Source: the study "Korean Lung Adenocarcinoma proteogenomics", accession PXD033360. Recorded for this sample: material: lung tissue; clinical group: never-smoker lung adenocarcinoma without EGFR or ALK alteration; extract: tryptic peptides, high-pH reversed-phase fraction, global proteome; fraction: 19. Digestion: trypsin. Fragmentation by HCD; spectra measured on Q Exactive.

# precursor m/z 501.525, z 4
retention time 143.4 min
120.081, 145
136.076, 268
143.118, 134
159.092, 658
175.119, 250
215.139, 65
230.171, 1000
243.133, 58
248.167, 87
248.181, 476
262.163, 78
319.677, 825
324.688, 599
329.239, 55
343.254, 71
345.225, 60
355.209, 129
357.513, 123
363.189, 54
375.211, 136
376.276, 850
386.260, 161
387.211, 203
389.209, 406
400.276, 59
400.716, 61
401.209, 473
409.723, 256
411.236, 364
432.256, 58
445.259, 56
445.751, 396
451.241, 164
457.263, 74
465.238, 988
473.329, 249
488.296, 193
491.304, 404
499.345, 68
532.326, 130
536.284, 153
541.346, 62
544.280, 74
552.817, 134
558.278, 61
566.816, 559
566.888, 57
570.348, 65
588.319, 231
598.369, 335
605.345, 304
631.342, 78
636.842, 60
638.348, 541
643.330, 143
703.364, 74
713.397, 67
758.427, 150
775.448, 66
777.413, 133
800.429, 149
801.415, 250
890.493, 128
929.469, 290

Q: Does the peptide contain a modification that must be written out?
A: Yes (a TMT 6/10/11-plex tag on the N-terminus and a TMT 6/10/11-plex tag on K13).

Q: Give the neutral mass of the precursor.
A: Applying (m/z − 1.00728) × 4 yields 2002.071 Da.

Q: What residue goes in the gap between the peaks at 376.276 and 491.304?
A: The spacing of 115.028 matches aspartate (D), whose residue mass is 115.027.

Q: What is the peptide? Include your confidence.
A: (+229.16)-VGHDYQWIGLNDK(+229.16)
ID confidence: confident

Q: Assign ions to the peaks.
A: y1 at 376.276; y2 at 491.304; y3 at 605.345; y5 at 775.448; b1 at 329.239; b2 at 386.260; b3++ at 262.163; b4 at 638.348; b4++ at 319.677; b5 at 801.415; b5++ at 401.209; b6 at 929.469; b6++ at 465.238; b7++ at 558.278; b9++ at 643.330; y3-NH3 at 588.319; y5-NH3 at 758.427; immonium Y at 136.076; immonium W at 159.092; whole tag at 230.171

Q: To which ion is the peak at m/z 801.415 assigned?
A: mz=801.415; ion=b5; description=the first 5 residues (VGHDY), charge 1+

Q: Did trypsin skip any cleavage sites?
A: None were missed.

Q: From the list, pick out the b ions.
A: b1, b2, b3, b4, b5, b6, b7 and b9.